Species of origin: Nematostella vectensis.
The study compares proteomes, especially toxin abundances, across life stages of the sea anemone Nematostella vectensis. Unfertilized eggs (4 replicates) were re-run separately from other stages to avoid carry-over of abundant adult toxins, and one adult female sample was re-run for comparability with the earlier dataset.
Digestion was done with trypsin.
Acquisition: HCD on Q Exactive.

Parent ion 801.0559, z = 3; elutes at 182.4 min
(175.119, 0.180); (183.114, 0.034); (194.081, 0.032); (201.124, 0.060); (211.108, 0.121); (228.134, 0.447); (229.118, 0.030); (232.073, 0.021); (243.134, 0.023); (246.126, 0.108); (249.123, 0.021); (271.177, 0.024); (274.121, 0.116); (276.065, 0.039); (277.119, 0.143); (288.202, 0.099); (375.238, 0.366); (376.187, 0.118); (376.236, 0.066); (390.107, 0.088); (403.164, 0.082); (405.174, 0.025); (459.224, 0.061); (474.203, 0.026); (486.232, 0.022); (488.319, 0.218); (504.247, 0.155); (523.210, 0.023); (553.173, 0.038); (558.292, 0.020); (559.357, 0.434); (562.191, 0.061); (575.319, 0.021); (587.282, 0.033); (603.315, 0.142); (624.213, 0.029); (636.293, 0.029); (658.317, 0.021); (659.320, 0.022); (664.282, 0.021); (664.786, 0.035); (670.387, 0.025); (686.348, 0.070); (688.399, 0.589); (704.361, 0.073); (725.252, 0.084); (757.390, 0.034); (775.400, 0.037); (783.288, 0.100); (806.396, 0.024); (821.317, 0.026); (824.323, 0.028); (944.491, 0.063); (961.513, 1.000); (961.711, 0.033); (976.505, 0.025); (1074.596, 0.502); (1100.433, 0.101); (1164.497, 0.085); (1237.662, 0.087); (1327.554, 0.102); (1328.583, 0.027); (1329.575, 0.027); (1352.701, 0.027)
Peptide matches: {"VQFEVTAC[Carbamidomethyl]DNYLC[Carbamidomethyl]LEALSLR": "near certain"}
Precursor mass error: +0.2 ppm
Bonds covered: 14 of 19
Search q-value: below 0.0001
Protein's organism: Nematostella vectensis
Neutral mass: 2400.146 Da
Residues the ladder does not order: V1-Q2, F3-E4, C8-N10, C13-L14
Marked peaks: 175.119 is y1; 183.114 is int(VT-H2O); 201.124 is int(VT); 211.108 is b2-NH3; 228.134 is b2; 229.118 is int(EV); 232.073 is int(AC[Carbamidomethyl]); 243.134 is int(LE); 246.126 is int(LC[Carbamidomethyl]-CO); 249.123 is int(FE-CO); 271.177 is y2-NH3; 274.121 is int(LC[Carbamidomethyl]); 276.065 is int(C[Carbamidomethyl]D); 277.119 is int(FE); 288.202 is y2; 375.238 is y3; 376.187 is int(FEV); 390.107 is int(C[Carbamidomethyl]DN); 403.164 is int(C[Carbamidomethyl]LE); 405.174 is int(QFE); 474.203 is int(C[Carbamidomethyl]LEA); 486.232 is b4-H2O; 488.319 is y4; 504.247 is b4; 553.173 is int(C[Carbamidomethyl]DNY); 559.357 is y5; 575.319 is a5; 603.315 is b5; 670.387 is y6-H2O; 686.348 is b6-H2O; 688.399 is y6; 704.361 is b6; 757.390 is b7-H2O; 775.400 is b7; 944.491 is y8-NH3; 961.513 is y8; 1074.596 is y9; 1164.497 is b10; 1237.662 is y10; 1327.554 is b11